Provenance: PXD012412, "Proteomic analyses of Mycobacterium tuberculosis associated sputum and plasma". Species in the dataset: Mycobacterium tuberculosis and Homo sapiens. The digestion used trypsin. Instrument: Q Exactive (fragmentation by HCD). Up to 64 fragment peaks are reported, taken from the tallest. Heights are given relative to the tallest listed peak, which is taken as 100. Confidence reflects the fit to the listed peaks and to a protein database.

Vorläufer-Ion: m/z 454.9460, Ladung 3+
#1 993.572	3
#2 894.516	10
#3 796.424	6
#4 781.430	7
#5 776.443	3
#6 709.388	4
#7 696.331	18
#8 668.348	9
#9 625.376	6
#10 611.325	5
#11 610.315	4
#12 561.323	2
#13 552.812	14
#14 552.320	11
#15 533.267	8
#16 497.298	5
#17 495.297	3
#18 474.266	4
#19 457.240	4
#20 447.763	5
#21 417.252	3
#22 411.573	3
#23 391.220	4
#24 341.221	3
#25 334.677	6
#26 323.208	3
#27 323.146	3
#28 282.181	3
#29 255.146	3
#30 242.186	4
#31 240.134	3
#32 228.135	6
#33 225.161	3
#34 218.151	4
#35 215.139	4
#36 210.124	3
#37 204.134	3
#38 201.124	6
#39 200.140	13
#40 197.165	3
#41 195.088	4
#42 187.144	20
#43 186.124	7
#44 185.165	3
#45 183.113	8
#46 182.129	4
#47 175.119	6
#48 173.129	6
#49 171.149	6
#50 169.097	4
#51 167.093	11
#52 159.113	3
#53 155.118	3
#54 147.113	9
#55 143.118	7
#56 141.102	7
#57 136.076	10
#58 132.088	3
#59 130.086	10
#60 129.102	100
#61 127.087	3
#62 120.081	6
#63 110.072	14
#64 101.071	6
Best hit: LKQVLLH[Carbamidomethyl]QQAK
ID confidence: 0.90
Formula: C61H107N19O16; Error: +1.4 ppm; Matched intensity: 54%; Protein match: Lactotransferrin (LTF, P02788); Protein positions: 628-638; Organism: Homo sapiens; Measured neutral mass: 1361.816 Da; Order not fixed by the main ion series: none
Peak annotations: 101.071: Q immonium | 110.072: H immonium | 129.102: y_1-H2O | 130.086: y_1-NH3 | 147.113: y_1 | 200.140: y_2-H2O | 201.124: y_2-NH3 | 218.151: y_2 | 225.161: b_2-NH3 | 242.186: b_2 | 334.677: y_5^2 | 341.221: int. QVL | 391.220: y_6^2 | 417.252: y_10^3 | 447.763: y_7^2 | 457.240: y_4-NH3 | 474.266: y_4 | 497.298: y_8^2 | 552.812: y_9-NH3^2 | 561.323: y_9^2 | 625.376: y_10^2 | 668.348: y_5 | 781.430: y_6 | 894.516: y_7 | 993.572: y_8